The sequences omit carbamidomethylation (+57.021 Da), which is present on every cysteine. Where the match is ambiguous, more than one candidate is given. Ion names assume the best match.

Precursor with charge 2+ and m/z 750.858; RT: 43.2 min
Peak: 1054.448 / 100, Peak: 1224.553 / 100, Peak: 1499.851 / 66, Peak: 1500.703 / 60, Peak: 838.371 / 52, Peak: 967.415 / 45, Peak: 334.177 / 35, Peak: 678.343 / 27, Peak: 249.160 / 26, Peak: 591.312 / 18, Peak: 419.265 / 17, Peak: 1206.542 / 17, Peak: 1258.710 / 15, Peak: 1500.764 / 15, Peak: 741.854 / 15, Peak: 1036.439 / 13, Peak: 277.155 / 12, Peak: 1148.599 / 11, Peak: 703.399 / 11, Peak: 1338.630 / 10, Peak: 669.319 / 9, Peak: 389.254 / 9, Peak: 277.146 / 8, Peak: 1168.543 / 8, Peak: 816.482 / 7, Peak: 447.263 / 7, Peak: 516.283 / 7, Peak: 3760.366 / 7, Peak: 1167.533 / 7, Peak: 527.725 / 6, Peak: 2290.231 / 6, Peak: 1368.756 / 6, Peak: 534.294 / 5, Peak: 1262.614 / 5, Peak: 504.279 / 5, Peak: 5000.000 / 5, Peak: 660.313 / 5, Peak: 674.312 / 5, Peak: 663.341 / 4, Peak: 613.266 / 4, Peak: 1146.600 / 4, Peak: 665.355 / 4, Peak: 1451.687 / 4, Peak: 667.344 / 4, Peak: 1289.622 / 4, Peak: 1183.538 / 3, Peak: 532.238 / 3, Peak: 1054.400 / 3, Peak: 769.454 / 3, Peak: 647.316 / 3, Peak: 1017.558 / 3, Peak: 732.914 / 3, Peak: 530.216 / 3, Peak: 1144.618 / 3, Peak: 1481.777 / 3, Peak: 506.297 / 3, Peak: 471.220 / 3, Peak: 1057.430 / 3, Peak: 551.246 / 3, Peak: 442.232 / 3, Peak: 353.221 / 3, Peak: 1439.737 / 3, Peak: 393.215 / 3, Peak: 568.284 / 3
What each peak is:
y3+ +TIR: 389.254
y4+ +D: 504.279
y5+ +S: 591.312
y6+ +S: 678.343
y7+ +C: 838.371
y8+ +E: 967.415
y9+ +S: 1054.448
y9++: 527.725
y10+ +L: 1167.533
y11+ +G: 1224.553
y12++ +I: 669.319
b2+ +YI: 277.155
b3+ +G: 334.177
b4+ +L: 447.263
b5+ +S: 534.294
b6+ +E: 663.341
y9-H2O+: 1036.439
y11-H2O+: 1206.542
y12-H2O++: 660.313
b5-H2O+: 516.283
a2+: 249.160
a4+: 419.265
a5+: 506.297
prec-H2O++: 741.854
prec+: 1500.703
y10+ iso1: 1168.543
Sequences that fit:
  YIGLSECSSDTIR (confidence 0.60)
  YIGLSECSSDTLR (confidence 0.30)
  YLGLSECSSDTLR (confidence 0.10)

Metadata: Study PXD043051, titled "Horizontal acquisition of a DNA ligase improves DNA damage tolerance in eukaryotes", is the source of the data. Origin (species): Adineta vaga. The sample: material: whole animal soluble protein extract. Digestion was done with trypsin. Mass spectrometer used: timsTOF Pro.